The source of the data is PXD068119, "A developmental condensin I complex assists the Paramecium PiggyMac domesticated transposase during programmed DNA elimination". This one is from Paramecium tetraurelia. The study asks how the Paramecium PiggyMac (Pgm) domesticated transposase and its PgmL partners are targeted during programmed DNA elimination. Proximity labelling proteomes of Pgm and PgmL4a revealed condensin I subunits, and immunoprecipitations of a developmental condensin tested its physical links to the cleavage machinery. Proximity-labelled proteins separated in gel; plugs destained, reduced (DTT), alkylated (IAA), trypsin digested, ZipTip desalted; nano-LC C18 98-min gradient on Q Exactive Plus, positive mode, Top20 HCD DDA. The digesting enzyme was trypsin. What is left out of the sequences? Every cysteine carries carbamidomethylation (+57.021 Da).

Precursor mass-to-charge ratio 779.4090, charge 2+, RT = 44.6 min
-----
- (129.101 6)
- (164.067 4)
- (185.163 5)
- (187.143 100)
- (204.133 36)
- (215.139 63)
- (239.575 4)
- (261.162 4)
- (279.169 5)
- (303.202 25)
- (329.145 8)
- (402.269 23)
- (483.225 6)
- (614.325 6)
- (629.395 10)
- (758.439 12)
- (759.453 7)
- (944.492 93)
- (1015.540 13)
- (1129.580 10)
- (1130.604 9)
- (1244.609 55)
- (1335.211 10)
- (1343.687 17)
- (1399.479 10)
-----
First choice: TIVDNAGEEGAVVVGK [99%]
Modifications: none; Monoisotopic mass: 1556.8046 Da; Precursor mass error: -0.7 ppm; Share of listed intensity explained: 87%; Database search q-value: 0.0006; Precursor neutral mass: 1556.803 Da; Order not fixed by the main ion series: T1-I2, G7-E8, G10-V12, G15-K16
Peak annotations:
* 204.133 = y2
* 303.202 = y3
* 402.269 = y4
* 629.395 = y7
* 758.439 = y8
* 944.492 = y10
* 1015.540 = y11
* 1129.580 = y12
* 1244.609 = y13
* 1343.687 = y14
* 215.139 = b2
* 129.101 = y1-H2O
* 187.143 = a2
* 329.145 = internal-VDN